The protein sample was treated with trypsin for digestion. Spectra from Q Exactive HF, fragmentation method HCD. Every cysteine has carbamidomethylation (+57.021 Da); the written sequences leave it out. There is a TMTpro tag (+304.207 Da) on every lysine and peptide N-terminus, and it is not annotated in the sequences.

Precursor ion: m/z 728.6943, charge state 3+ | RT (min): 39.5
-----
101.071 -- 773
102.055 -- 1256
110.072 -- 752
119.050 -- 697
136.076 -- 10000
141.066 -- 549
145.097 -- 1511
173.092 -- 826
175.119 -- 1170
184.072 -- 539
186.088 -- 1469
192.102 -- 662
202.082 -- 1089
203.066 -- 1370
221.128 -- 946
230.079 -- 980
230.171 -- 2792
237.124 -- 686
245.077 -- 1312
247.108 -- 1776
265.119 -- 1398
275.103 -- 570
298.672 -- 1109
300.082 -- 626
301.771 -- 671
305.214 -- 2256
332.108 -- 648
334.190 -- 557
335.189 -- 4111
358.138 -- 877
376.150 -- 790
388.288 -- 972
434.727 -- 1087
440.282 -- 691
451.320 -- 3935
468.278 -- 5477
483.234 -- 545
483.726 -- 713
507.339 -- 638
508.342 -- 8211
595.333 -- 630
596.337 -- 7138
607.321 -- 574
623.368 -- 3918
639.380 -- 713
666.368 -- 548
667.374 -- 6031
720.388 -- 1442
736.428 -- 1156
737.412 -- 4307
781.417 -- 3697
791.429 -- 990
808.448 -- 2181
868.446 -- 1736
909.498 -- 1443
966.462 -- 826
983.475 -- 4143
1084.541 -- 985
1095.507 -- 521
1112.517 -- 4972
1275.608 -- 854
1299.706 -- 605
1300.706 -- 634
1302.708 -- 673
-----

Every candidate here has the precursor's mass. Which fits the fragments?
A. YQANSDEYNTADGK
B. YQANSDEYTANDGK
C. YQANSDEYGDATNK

Selected: B, YQANSDEYTANDGK.

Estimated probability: 0.99
Peak identities: 101.07 [Imm-Q]; 102.06 [Imm-E]; 136.08 [Imm-Y]; 145.10 [internal TA-28]; 173.09 [internal TA]; 184.07 [internal NS-18]; 186.09 [internal AN]; 202.08 [internal NS]; 203.07 [internal SD]; 230.08 [internal ND]; 237.12 [internal YT-28]; 245.08 [internal DE]; 247.11 [internal YT-18]; 265.12 [internal YT]; 305.21 [cleaved tag]; 332.11 [internal SDE]; 358.14 [internal ANDG]; 440.28 [a1]; 451.32 [y1]; 468.28 [b1]; 508.34 [y2]; 596.34 [b2]; 623.37 [y3]; 639.38 [a3]; 667.37 [b3]; 720.39 [y4-17]; 737.41 [y4]; 781.42 [b4]; 791.43 [y5-17]; 808.45 [y5]; 868.45 [b5]; 909.50 [y6]; 983.48 [b6]; 1112.52 [b7]